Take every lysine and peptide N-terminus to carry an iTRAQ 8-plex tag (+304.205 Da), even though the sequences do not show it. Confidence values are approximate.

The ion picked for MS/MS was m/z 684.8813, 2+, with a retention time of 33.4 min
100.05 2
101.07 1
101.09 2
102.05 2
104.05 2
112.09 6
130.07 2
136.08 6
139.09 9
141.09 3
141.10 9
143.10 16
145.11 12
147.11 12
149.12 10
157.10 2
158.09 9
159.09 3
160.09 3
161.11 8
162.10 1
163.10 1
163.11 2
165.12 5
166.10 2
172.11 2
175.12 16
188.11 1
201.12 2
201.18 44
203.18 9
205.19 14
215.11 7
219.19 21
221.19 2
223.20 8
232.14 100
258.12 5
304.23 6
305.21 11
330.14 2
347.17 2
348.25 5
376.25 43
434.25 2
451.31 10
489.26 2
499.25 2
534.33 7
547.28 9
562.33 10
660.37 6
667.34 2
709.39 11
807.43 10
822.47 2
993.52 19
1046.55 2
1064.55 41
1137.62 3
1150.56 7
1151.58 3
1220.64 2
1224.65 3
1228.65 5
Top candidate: AWFISLDGR
Estimated confidence: very high
Mods: only the fixed ones
Elemental formula: C57[13C]7H97N16[15N]O16
Error: -1.7 ppm
Matched intensity: 46%
Backbone bonds with an ion: 7 of 8
Residues whose order the peaks leave open: S5-L6
Peaks accounted for: 232.14 [y(2)], 376.25 [b(1)], 993.52 [y(8)], 175.12 [y(1)], 709.39 [b(3)], 807.43 [y(7)], 562.33 [b(2)], 158.09 [y(1)-NH3], 547.28 [y(5)], 534.33 [a(2)], 215.11 [y(2)-NH3], 660.37 [y(6)], 112.09 [imm(R-NH3)], 348.25 [a(1)], 159.09 [imm(W)], 1137.62 [b(7)], 822.47 [b(4)], 347.17 [y(3)], 201.12 [internal IS], 330.14 [y(3)-NH3]

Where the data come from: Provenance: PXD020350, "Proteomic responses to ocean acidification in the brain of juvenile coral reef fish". Sample: Acanthochromis polyacanthus. Recorded for this sample: material: whole brain; time: juvenile, 5 weeks old; extract: protein, tryptic peptides, SCX fractionated; mixed channels: control and elevated CO2 (short-term, long-term, inter-generational) for sensitive and tolerant parental phenotypes. Peptides were produced with trypsin as the protease. These spectra were measured on Q Exactive HF.